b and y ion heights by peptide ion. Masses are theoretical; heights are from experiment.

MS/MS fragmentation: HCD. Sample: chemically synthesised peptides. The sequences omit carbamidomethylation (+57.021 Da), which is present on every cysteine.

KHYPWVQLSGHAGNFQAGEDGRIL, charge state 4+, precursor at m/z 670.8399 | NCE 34
- mz 132.102 | y 165 | annotation y1+
- mz 245.186 | y 72 | annotation y2+
- mz 266.161 | y 210 | annotation b2+
- mz 356.682 | y 93 | annotation b5++
- mz 406.216 | y 148 | annotation b6++
- mz 429.224 | y 434 | annotation b3+
- mz 458.309 | y 646 | annotation y4+
- mz 470.245 | y 143 | annotation b7++
- mz 525.932 | y 72 | annotation b14+++
- mz 526.277 | y 73 | annotation b4+
- mz 526.787 | y 42 | annotation b8++
- mz 570.303 | y 70 | annotation b9++
- mz 573.336 | y 645 | annotation y5+
- mz 574.955 | y 82 | annotation b15+++
- mz 667.344 | y 77 | annotation b11++
- mz 702.378 | y 218 | annotation y6+
- mz 702.862 | y 49 | annotation b12++
- mz 712.357 | y 156 | annotation b5+
- mz 731.373 | y 56 | annotation b13++
- mz 759.400 | y 999 | annotation y7+
- mz 771.376 | y 56 | annotation y15++
- mz 788.394 | y 402 | annotation b14++
- mz 811.425 | y 137 | annotation b6+
- mz 830.437 | y 885 | annotation y8+
- mz 861.929 | y 232 | annotation b15++
- mz 871.434 | y 88 | annotation y17++
- mz 925.958 | y 107 | annotation b16++
- mz 939.484 | y 55 | annotation b7+
- mz 958.495 | y 45 | annotation y9+

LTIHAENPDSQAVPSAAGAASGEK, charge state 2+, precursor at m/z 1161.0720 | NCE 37
- mz 147.113 | y 74 | annotation y1+
- mz 215.139 | y 33 | annotation b2+
- mz 276.155 | y 36 | annotation y2+
- mz 333.177 | y 146 | annotation y3+
- mz 420.209 | y 315 | annotation y4+
- mz 465.282 | y 283 | annotation b4+
- mz 491.246 | y 230 | annotation y5+
- mz 536.319 | y 236 | annotation b5+
- mz 562.283 | y 86 | annotation y6+
- mz 619.305 | y 280 | annotation y7+
- mz 639.310 | y 33 | annotation b12++
- mz 665.362 | y 224 | annotation b6+
- mz 690.342 | y 213 | annotation y8+
- mz 761.379 | y 157 | annotation y9+
- mz 779.405 | y 249 | annotation b7+
- mz 848.411 | y 72 | annotation y10+
- mz 876.457 | y 21 | annotation b8+
- mz 945.464 | y 999 | annotation y11+
- mz 991.484 | y 63 | annotation b9+
- mz 1044.532 | y 104 | annotation y12+
- mz 1078.516 | y 30 | annotation b10+
- mz 1115.569 | y 49 | annotation y13+
- mz 1206.575 | y 59 | annotation b11+
- mz 1243.628 | y 19 | annotation y14+
- mz 1277.612 | y 130 | annotation b12+
- mz 1330.660 | y 31 | annotation y15+
- mz 1376.680 | y 103 | annotation b13+
- mz 1542.740 | y 57 | annotation y17+
- mz 1785.825 | y 16 | annotation y19+

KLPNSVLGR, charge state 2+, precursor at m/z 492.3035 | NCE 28
- mz 175.119 | y 10 | annotation y1+
- mz 232.140 | y 11 | annotation y2+
- mz 242.186 | y 126 | annotation b2+
- mz 339.239 | y 2 | annotation b3+
- mz 345.224 | y 23 | annotation y3+
- mz 371.714 | y 535 | annotation y7++
- mz 405.248 | y 2 | annotation b8++
- mz 428.256 | y 76 | annotation y8++
- mz 444.293 | y 15 | annotation y4+
- mz 453.282 | y 2 | annotation b4+
- mz 531.325 | y 48 | annotation y5+
- mz 639.382 | y 2 | annotation b6+
- mz 645.368 | y 64 | annotation y6+
- mz 742.421 | y 999 | annotation y7+
- mz 752.466 | y 1 | annotation b7+
- mz 809.488 | y 2 | annotation b8+
- mz 855.505 | y 93 | annotation y8+

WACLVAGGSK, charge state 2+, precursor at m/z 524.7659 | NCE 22
- mz 258.124 | y 322 | annotation b2+
- mz 418.154 | y 132 | annotation b3+
- mz 419.225 | y 155 | annotation y5+
- mz 518.293 | y 155 | annotation y6+
- mz 631.377 | y 127 | annotation y7+
- mz 791.408 | y 999 | annotation y8+
- mz 862.445 | y 397 | annotation y9+

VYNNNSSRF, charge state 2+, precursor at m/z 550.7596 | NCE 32
- mz 166.086 | y 16 | annotation y1+
- mz 263.139 | y 145 | annotation b2+
- mz 322.187 | y 25 | annotation y2+
- mz 377.182 | y 28 | annotation b3+
- mz 409.219 | y 58 | annotation y3+
- mz 419.694 | y 14 | annotation y7++
- mz 496.251 | y 148 | annotation y4+
- mz 501.225 | y 35 | annotation y8++
- mz 610.294 | y 143 | annotation y5+
- mz 692.300 | y 8 | annotation b6+
- mz 724.337 | y 284 | annotation y6+
- mz 838.380 | y 999 | annotation y7+
- mz 1001.444 | y 244 | annotation y8+

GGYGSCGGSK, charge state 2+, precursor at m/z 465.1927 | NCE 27
- mz 115.050 | y 42 | annotation b2+
- mz 147.113 | y 119 | annotation y1+
- mz 234.145 | y 51 | annotation y2+
- mz 278.114 | y 65 | annotation b3+
- mz 335.135 | y 46 | annotation b4+
- mz 348.188 | y 54 | annotation y4+
- mz 408.171 | y 247 | annotation y8++
- mz 508.218 | y 121 | annotation y5+
- mz 595.250 | y 270 | annotation y6+
- mz 652.272 | y 999 | annotation y7+
- mz 815.335 | y 117 | annotation y8+

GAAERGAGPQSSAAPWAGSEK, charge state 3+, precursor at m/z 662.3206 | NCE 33
- mz 129.066 | y 123 | annotation b2+
- mz 147.113 | y 96 | annotation y1+
- mz 363.187 | y 70 | annotation y3+
- mz 384.193 | y 159 | annotation b9++
- mz 387.693 | y 367 | annotation y7++
- mz 420.209 | y 176 | annotation y4+
- mz 448.223 | y 168 | annotation b10++
- mz 485.247 | y 82 | annotation b5+
- mz 491.246 | y 366 | annotation y5+
- mz 491.739 | y 105 | annotation b11++
- mz 535.255 | y 54 | annotation b12++
- mz 542.268 | y 74 | annotation b6+
- mz 570.773 | y 53 | annotation b13++
- mz 613.305 | y 263 | annotation b7+
- mz 670.327 | y 350 | annotation b8+
- mz 677.325 | y 194 | annotation y6+
- mz 767.379 | y 97 | annotation b9+
- mz 774.378 | y 999 | annotation y7+
- mz 845.415 | y 407 | annotation y8+
- mz 895.438 | y 203 | annotation b10+
- mz 916.452 | y 285 | annotation y9+
- mz 928.948 | y 75 | annotation y19++
- mz 1003.484 | y 169 | annotation y10+
- mz 1090.516 | y 197 | annotation y11+
- mz 1211.576 | y 79 | annotation b14+

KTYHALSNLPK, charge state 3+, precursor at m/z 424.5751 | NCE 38
- mz 147.113 | y 275 | annotation y1+
- mz 230.150 | y 16 | annotation b2+
- mz 244.166 | y 999 | annotation y2+
- mz 265.640 | y 116 | annotation b4++
- mz 301.158 | y 19 | annotation b5++
- mz 357.250 | y 68 | annotation y3+
- mz 357.700 | y 18 | annotation b6++
- mz 393.213 | y 44 | annotation b3+
- mz 401.216 | y 19 | annotation b7++
- mz 440.256 | y 73 | annotation y8++
- mz 458.238 | y 13 | annotation b8++
- mz 471.293 | y 49 | annotation y4+
- mz 521.788 | y 4 | annotation y9++
- mz 530.272 | y 124 | annotation b4+
- mz 558.325 | y 128 | annotation y5+
- mz 563.306 | y 3 | annotation b10++
- mz 601.309 | y 68 | annotation b5+
- mz 671.409 | y 46 | annotation y6+
- mz 714.393 | y 17 | annotation b6+
- mz 742.446 | y 58 | annotation y7+
- mz 801.425 | y 16 | annotation b7+
- mz 879.505 | y 15 | annotation y8+
- mz 915.468 | y 22 | annotation b8+

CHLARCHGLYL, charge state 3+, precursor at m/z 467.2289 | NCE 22
- mz 132.102 | y 257 | annotation y1+
- mz 295.165 | y 251 | annotation y2+
- mz 298.097 | y 52 | annotation b2+
- mz 468.208 | y 59 | annotation b7++
- mz 496.719 | y 337 | annotation b8++
- mz 551.795 | y 39 | annotation y9++
- mz 553.261 | y 999 | annotation b9++
- mz 620.324 | y 14 | annotation y10++
- mz 634.792 | y 604 | annotation b10++

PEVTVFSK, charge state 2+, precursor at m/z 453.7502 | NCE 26
- mz 147.113 | y 270 | annotation y1+
- mz 227.103 | y 935 | annotation b2+
- mz 234.145 | y 236 | annotation y2+
- mz 326.171 | y 253 | annotation b3+
- mz 381.213 | y 211 | annotation y3+
- mz 427.219 | y 64 | annotation b4+
- mz 480.282 | y 103 | annotation y4+
- mz 526.287 | y 81 | annotation b5+
- mz 581.329 | y 431 | annotation y5+
- mz 673.356 | y 48 | annotation b6+
- mz 680.398 | y 999 | annotation y6+
- mz 760.388 | y 39 | annotation b7+
- mz 809.440 | y 591 | annotation y7+

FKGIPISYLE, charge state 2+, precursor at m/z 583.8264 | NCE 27
- mz 148.060 | y 605 | annotation y1+
- mz 261.145 | y 737 | annotation y2+
- mz 272.168 | y 3 | annotation b5++
- mz 276.171 | y 145 | annotation b2+
- mz 328.710 | y 7 | annotation b6++
- mz 333.192 | y 64 | annotation b3+
- mz 372.226 | y 30 | annotation b7++
- mz 424.208 | y 82 | annotation y3+
- mz 446.276 | y 676 | annotation b4+
- mz 453.758 | y 165 | annotation b8++
- mz 510.292 | y 44 | annotation y9++
- mz 510.300 | y 44 | annotation b9++
- mz 511.240 | y 113 | annotation y4+
- mz 543.329 | y 35 | annotation b5+
- mz 624.324 | y 18 | annotation y5+
- mz 656.413 | y 197 | annotation b6+
- mz 721.377 | y 999 | annotation y6+
- mz 743.445 | y 266 | annotation b7+
- mz 834.461 | y 5 | annotation y7+
- mz 891.482 | y 16 | annotation y8+
- mz 906.508 | y 954 | annotation b8+
- mz 1019.577 | y 314 | annotation y9+
- mz 1019.592 | y 314 | annotation b9+

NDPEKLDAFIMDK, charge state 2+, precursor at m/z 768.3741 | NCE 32
- mz 147.113 | y 282 | annotation y1+
- mz 230.077 | y 187 | annotation b2+
- mz 262.140 | y 343 | annotation y2+
- mz 327.130 | y 80 | annotation b3+
- mz 393.180 | y 383 | annotation y3+
- mz 456.173 | y 61 | annotation b4+
- mz 506.264 | y 104 | annotation y4+
- mz 540.792 | y 118 | annotation y9++
- mz 605.313 | y 34 | annotation y10++
- mz 653.333 | y 83 | annotation y5+
- mz 653.839 | y 999 | annotation y11++
- mz 697.352 | y 55 | annotation b6+
- mz 711.353 | y 61 | annotation y12++
- mz 724.370 | y 178 | annotation y6+
- mz 812.378 | y 51 | annotation b7+
- mz 839.397 | y 252 | annotation y7+
- mz 883.416 | y 64 | annotation b8+
- mz 952.481 | y 365 | annotation y8+
- mz 1030.484 | y 112 | annotation b9+
- mz 1080.576 | y 225 | annotation y9+
- mz 1143.568 | y 76 | annotation b10+
- mz 1209.618 | y 112 | annotation y10+
- mz 1306.671 | y 144 | annotation y11+

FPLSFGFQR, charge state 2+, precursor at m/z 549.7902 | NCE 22
- mz 175.119 | y 132 | annotation y1+
- mz 245.128 | y 260 | annotation b2+
- mz 303.178 | y 29 | annotation y2+
- mz 327.672 | y 20 | annotation y5++
- mz 358.213 | y 145 | annotation b3+
- mz 427.730 | y 80 | annotation y7++
- mz 445.245 | y 90 | annotation b4+
- mz 450.246 | y 22 | annotation y3+
- mz 476.256 | y 999 | annotation y8++
- mz 507.267 | y 202 | annotation y4+
- mz 592.313 | y 67 | annotation b5+
- mz 654.336 | y 191 | annotation y5+
- mz 741.368 | y 469 | annotation y6+
- mz 854.452 | y 354 | annotation y7+
- mz 924.461 | y 22 | annotation b8+
- mz 951.505 | y 63 | annotation y8+

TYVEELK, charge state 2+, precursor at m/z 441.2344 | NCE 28
- mz 147.113 | y 91 | annotation y1+
- mz 260.197 | y 110 | annotation y2+
- mz 265.118 | y 234 | annotation b2+
- mz 309.179 | y 10 | annotation y5++
- mz 364.187 | y 17 | annotation b3+
- mz 389.239 | y 52 | annotation y3+
- mz 390.711 | y 45 | annotation y6++
- mz 518.282 | y 200 | annotation y4+
- mz 617.350 | y 999 | annotation y5+
- mz 780.414 | y 141 | annotation y6+